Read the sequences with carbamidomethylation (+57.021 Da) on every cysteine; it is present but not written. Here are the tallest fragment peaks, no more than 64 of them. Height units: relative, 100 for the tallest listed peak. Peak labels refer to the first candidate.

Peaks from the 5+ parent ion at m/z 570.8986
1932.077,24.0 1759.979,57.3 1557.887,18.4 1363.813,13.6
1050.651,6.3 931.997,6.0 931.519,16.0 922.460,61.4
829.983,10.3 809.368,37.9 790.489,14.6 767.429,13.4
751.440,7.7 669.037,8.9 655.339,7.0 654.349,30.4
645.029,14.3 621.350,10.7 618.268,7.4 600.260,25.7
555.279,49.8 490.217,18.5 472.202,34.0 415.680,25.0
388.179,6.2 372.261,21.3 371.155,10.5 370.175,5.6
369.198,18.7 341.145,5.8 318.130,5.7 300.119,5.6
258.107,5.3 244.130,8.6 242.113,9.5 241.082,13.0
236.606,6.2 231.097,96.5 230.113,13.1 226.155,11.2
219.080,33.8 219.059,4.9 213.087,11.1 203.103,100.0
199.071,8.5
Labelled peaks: 203.103 a2, 231.097 b2, 1759.979 y15, 472.202 b5-18, 600.260 b6-18, 1932.077 y17, 372.261 y3, 490.217 b5, 1557.887 y13, 790.489 y6, 1363.813 y11, 230.113 internal TQ, 226.155 internal PK, 213.087 b2-18, 371.155 b4-18, 829.983 y14^2, 244.130 internal TAA, 618.268 b6, 1050.651 y8, 318.130 b3, 300.119 b3-18, 258.107 internal QE
Candidate: TESATQETAATTTGHLEAFLYRVPKK
Assignment confidence: probable
Close rivals: none found
PTMs: none
Elemental formula: C125H200N34O42
Calculated mass: 2849.4559 Da
Bonds covered: 12 of 25
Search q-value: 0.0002
From protein: DUF1428 domain-containing protein (NVIE_014490, A0A060HK66)
Location: 7-32
Precursor neutral mass: 2849.457 Da

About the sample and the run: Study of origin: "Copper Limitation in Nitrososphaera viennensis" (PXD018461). The sample was obtained from Nitrososphaera viennensis EN76. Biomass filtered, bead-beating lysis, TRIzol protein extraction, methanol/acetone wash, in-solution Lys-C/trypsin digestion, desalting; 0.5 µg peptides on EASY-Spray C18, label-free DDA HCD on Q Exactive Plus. Experimental condition: strain: EN76; material: cells; treatment: copper limitation (TETA chelator); time: 13 days; extract: TRIzol protein extract. Digestion of the proteins employed trypsin. The spectra were recorded on Q Exactive Plus. Charge deconvolution was applied to those fragments whose charge was readable.